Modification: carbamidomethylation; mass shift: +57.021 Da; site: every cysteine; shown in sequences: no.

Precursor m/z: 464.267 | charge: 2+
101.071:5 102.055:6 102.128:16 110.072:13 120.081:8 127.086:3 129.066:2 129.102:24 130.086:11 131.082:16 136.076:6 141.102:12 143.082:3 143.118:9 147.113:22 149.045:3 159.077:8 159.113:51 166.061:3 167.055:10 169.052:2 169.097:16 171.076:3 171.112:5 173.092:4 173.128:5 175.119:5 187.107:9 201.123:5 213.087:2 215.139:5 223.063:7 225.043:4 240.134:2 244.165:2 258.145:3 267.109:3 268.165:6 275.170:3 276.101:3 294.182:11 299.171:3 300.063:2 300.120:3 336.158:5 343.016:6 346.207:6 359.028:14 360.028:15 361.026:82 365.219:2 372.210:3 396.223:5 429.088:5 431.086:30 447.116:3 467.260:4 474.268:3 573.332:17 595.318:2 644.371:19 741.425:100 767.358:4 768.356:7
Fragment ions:
- y1 +K, 147.11
- y2 +Q, 275.17
- y3 +A, 346.21
- y4 +Q, 474.27
- y5 +V, 573.33
- y6 +A, 644.37
- y7 +P, 741.43
- b2 +SV, 187.11
- y1-H2O, 129.10
- y1-NH3, 130.09
- y2-NH3, 258.15
- b2-H2O, 169.10
- a2, 159.11
- internal VPA, 268.17
- internal AVQ, 299.17
- internal PAVQ, 396.22
- internal PAVQA, 467.26
- internal PAVQAQ, 595.32
- Q immonium, 101.07
Suggested sequence: SVPAVQAQK (almost certain)
PTMs: none; Calculated monoisotopic mass: 926.5185 Da; Share of listed intensity explained: 45%; Bond coverage: 7 of 8; Protein's organism: Danio rerio

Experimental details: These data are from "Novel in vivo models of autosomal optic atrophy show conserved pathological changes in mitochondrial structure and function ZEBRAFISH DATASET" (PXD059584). This one is from Danio rerio. Sample details: material: larval heads. Digestion of the proteins employed trypsin. Mass spectrometer used: Q Exactive. Multiply charged fragments may be listed at their singly charged m/z, since the data were charge-deconvoluted.